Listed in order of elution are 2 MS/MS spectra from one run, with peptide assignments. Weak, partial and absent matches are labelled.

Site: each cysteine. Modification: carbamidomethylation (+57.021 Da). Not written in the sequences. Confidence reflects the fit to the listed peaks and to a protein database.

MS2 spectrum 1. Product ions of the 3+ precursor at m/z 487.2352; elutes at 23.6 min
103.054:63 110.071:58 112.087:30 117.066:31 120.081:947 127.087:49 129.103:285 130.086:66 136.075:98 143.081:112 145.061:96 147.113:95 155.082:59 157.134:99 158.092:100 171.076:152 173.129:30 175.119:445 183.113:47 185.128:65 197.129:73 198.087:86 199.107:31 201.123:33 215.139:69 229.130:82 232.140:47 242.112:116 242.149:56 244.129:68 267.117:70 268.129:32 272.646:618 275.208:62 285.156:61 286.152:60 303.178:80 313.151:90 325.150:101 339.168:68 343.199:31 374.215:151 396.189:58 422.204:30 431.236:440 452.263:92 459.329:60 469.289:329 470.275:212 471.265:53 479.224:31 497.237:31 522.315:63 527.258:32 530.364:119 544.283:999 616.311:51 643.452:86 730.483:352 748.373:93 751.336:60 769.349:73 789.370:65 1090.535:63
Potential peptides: no reliable match
A peptide near this m/z would explain some peaks: SGVSLAALKK (2+), giving b2 145.06, y1 147.11, b3 244.13, y2 275.21, y4 459.33, y5 530.36, y6 643.45, y7 730.48

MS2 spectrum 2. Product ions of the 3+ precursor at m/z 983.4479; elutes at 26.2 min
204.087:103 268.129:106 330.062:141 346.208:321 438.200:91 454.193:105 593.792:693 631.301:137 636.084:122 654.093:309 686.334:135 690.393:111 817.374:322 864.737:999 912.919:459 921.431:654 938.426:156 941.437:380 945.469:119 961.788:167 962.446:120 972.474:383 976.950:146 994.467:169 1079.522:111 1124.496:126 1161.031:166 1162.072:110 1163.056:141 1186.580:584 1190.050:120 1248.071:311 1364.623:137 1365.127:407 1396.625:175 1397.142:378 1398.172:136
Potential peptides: no confident match

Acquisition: Sample organism: Homo sapiens. Human aortic valve leaflets from heart transplant donors (controls) and from patients with calcific aortic valve disease, the latter split into noncalcified and calcified regions, were profiled by extracellular matrix proteomics to study hyalectan remodelling. This dataset holds the guanidine hydrochloride (core matrisome) extracts. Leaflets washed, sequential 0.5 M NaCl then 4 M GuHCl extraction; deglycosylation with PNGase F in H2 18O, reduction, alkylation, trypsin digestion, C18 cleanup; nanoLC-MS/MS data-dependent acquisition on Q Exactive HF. Experimental condition: material: aortic valve leaflet; extract: 4 M guanidine hydrochloride extract (core matrisome), deglycosylated. Proteolytic enzyme: trypsin. Instrument: Q Exactive HF, HCD.